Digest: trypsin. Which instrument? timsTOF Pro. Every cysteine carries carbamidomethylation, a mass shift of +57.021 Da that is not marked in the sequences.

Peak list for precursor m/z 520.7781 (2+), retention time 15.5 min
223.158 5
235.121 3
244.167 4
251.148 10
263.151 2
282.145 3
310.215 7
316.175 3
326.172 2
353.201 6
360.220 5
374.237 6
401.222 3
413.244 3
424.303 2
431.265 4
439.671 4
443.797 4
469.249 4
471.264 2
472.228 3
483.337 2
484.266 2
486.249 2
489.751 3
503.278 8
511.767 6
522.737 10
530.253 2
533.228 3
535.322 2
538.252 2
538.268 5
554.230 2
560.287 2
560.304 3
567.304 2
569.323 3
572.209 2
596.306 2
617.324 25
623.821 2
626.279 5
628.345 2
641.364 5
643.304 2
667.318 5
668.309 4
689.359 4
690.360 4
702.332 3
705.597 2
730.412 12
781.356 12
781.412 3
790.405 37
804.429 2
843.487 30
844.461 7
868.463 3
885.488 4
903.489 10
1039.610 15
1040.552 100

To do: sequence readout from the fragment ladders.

Precursor: m/z 520.7781; charge: 2+; neutral mass: 1039.542 Da.

y fragments, read from the C-terminus, starting with one water and one proton (19.018):
y ion 374.237: +355.219 = an open gap
y ion 503.278: +129.041 = E
y ion 689.359: +186.081 = W
y ion 790.405: +101.046 = T
y ion 903.489: +113.084 = L/I
From the end of the y ladder to the whole peptide (MH+): 137.06 = H

b series from the N-terminal end, starting value H+ (1.007):
b2 251.148: +250.141 = a gap that may be H + L/I (this step gives no order)
b4 538.268: +287.120 = a gap that may be T + W (this step gives no order)
b5 667.318: +129.050 = E
b6 781.356: +114.038 = N
Taking water and the last b ion from MH+ leaves 241.18 = a gap that may be K + L/I (this step gives no order)

Combined: HLTWEN<gap 241.18>. These steps give only the mass of each gap. Any L could be I.

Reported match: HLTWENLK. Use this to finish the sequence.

241.18 = LK (calculated 241.179)
Whole peptide: calculated 1039.545 Da, measured 1039.542.

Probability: 0.99
Identified fragments:
223.158,a2
251.148,b2
374.237,y3
486.249,y4-NH3
503.278,y4
511.767,prec-H2O²⁺
538.268,b4
667.318,b5
689.359,y5
781.356,b6
790.405,y6
885.488,y7-H2O
903.489,y7
1040.552,prec